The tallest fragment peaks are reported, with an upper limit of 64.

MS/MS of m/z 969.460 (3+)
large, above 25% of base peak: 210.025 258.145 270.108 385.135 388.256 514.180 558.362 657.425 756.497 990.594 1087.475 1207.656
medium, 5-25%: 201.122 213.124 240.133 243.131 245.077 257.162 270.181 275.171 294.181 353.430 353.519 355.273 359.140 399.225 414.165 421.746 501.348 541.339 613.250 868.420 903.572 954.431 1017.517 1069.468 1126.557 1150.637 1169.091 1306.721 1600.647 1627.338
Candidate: IKLEEEDDDPGDDEVGC[+57.0215]SFVVGLIQK
Confidence in the match: confident, 99%
Calculated monoisotopic mass: 2905.3539 Da | Share of listed intensity explained: 83% | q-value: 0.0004 | Protein match: calpain-2 (LOC106589959, A0A1S3Q7N2) | Location: 388-413 | Protein's organism: Salmo salar | Order taken from the database: I1-L3, E4-D9, P10-E14, Q25-K26
Peak identities: 245.077 internal ED | 257.162 y2-H2O | 258.145 y2-NH3 | 270.108 internal DPG | 270.181 internal VGL | 275.171 y2 | 355.273 b3 | 385.135 internal DDPG | 388.256 y3 | 501.348 y4 | 514.180 internal PGDDE | 541.339 y5-NH3 | 558.362 y5 | 613.250 internal PGDDEV | 657.425 y6 | 756.497 y7 | 903.572 y8 | 954.431 b8-H2O | 990.594 y9 | 1069.468 b9-H2O | 1087.475 b9 | 1150.637 y10 | 1207.656 y11 | 1306.721 y12 | 1600.647 b14

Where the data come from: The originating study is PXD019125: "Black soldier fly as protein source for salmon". This sample is of Salmo salar origin. Sample details: material: skin mucus; time: 7 weeks of feeding. Proteolytic enzyme: trypsin. Instrument = Q Exactive; fragmentation = HCD.